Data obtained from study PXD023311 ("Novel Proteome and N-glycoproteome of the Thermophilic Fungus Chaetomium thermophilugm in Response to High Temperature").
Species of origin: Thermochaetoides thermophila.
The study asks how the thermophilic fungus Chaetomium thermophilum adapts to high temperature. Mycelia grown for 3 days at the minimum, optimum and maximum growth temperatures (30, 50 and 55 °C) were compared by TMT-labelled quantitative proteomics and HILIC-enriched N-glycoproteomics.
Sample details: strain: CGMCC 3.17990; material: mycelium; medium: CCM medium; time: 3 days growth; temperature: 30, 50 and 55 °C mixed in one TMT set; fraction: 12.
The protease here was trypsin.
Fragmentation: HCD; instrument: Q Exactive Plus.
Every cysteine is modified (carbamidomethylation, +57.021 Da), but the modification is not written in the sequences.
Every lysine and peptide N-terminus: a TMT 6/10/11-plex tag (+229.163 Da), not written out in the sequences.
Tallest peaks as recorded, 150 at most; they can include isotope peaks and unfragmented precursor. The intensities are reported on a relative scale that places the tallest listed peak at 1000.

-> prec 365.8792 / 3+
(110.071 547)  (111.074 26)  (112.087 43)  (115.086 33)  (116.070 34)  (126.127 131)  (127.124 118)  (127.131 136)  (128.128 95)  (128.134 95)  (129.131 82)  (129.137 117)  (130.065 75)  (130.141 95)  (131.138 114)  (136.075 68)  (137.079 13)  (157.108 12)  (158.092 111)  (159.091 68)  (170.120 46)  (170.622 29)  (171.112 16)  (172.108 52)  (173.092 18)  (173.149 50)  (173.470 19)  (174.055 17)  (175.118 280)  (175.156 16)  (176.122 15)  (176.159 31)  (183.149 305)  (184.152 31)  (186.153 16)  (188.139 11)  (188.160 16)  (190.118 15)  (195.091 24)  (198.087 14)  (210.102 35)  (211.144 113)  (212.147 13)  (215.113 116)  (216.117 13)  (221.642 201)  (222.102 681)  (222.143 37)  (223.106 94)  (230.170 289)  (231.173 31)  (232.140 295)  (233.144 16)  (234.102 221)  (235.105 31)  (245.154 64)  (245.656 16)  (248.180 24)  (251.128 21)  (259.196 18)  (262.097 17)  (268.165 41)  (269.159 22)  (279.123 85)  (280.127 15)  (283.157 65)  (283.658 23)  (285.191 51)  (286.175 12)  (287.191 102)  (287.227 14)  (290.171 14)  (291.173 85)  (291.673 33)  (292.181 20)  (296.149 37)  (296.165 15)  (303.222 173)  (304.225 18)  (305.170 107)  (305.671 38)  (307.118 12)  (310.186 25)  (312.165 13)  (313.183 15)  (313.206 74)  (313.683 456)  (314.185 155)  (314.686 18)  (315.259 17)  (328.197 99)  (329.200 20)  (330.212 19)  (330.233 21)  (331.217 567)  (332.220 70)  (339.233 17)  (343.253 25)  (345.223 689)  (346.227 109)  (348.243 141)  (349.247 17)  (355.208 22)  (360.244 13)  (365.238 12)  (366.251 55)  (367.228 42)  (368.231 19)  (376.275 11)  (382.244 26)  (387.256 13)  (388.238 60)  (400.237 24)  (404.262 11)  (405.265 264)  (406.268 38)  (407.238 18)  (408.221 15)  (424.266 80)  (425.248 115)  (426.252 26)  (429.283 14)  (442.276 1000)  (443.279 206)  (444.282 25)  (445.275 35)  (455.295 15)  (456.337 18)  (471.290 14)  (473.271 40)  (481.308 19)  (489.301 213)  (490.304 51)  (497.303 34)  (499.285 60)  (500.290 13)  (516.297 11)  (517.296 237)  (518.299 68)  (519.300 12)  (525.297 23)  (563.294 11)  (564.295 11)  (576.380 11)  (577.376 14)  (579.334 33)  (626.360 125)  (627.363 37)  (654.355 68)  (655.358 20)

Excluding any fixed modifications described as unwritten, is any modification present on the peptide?
None.

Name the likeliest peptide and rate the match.
TWHPLGR [secure, 99%]

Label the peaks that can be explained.
175.118 y1 +R, 232.140 y2 +G, 345.223 y3 +L, 442.276 y4 +P, 221.642 y4^2+, 579.334 y5 +H, 290.171 y5^2+, 331.217 b1 +T, 517.296 b2 +W, 654.355 b3 +H, 157.108 y1-18, 158.092 y1-17, 215.113 y2-17, 328.197 y3-17, 424.266 y4-18, 425.248 y4-17, 499.285 b2-18, 303.222 a1, 489.301 a2, 626.360 a3, 171.112 int LG, 183.149 int PL-28, 211.144 int PL, 268.165 int PLG, 110.071 H immonium, 112.087 R-17 immonium, 159.091 W immonium, 230.170 intact tag, 126.127 reporter, 127.124 reporter, 127.131 reporter, 128.128 reporter, 128.134 reporter, 129.131 reporter, 129.137 reporter, 130.141 reporter, 131.138 reporter, 111.074 H immonium 13C, 176.122 y1 13C, 184.152 int PL-28 13C, 212.147 int PL 13C, 216.117 y2-17 13C, 222.143 y4^2+ 13C, 231.173 intact tag 13C, 233.144 y2 13C, 304.225 a1 13C, 329.200 y3-17 13C, 332.220 b1 13C, 346.227 y3 13C, 426.252 y4-17 13C, 443.279 y4 13C, 444.282 y4 13C2, 490.304 a2 13C, 500.290 b2-18 13C, 518.299 b2 13C, 519.300 b2 13C2, 627.363 a3 13C, 655.358 b3 13C

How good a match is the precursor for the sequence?
Using the theoretical m/z of 365.8802, one obtains an error of -2.8 ppm.

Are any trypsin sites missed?
It has none.

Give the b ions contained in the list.
b1, b2 and b3.

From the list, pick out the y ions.
y1, y2, y3, y4 and y5.